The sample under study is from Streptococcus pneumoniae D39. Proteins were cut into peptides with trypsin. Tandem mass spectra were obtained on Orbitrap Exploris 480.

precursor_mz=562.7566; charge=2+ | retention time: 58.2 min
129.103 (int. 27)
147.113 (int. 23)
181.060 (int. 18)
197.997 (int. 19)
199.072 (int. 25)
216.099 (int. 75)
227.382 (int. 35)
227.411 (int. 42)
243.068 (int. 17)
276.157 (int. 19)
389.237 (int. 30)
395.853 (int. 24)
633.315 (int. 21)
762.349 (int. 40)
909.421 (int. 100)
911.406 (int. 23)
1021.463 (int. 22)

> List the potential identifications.
SQFEEDLEK (0.99)

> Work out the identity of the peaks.
y1-H2O 129.103; y1 147.113; b2-NH3 199.072; b2 216.099; y2 276.157; y3 389.237; y5 633.315; y6 762.349; y7 909.421

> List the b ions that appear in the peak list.
b2.

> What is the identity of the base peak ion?
The peak at m/z 909.421 is y7: the last 7 residues (FEEDLEK), charge 1+.

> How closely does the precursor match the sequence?
The error is -4.2 ppm relative to the theoretical m/z of 562.7589.